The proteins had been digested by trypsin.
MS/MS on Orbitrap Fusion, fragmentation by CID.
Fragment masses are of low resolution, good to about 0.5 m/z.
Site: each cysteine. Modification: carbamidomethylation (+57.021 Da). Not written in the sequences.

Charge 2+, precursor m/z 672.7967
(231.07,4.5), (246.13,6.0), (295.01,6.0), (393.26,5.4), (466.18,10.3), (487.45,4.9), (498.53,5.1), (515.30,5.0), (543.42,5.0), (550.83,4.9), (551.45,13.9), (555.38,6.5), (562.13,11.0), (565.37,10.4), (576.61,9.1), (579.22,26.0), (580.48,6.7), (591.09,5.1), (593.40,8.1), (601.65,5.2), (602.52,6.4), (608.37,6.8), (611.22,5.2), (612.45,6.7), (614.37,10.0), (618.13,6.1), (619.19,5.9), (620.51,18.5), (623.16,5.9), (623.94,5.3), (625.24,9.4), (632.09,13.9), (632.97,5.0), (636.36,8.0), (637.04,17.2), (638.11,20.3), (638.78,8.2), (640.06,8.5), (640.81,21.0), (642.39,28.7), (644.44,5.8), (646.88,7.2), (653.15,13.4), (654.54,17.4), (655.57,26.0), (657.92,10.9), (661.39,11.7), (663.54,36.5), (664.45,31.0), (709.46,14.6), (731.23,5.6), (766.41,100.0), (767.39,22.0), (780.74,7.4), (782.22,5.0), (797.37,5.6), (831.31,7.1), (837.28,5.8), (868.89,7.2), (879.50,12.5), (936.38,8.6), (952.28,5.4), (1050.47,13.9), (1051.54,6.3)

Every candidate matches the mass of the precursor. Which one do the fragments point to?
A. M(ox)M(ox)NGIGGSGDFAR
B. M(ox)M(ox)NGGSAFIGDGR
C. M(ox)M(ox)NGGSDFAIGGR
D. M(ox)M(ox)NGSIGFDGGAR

Answer: A

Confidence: almost certain
Ion assignments:
m/z 246.13: y2
m/z 295.01: b2
m/z 393.26: y3
m/z 466.18: b4
m/z 562.13: b5-NH3
m/z 565.37: y5
m/z 579.22: b5
m/z 608.37: a6
m/z 636.36: b6
m/z 663.54: prec-H2O 2+
m/z 709.46: y7
m/z 766.41: y8
m/z 767.39: y8 isotope
m/z 837.28: b9
m/z 879.50: y9
m/z 936.38: y10
m/z 952.28: b10
m/z 1050.47: y11
m/z 1051.54: y11 isotope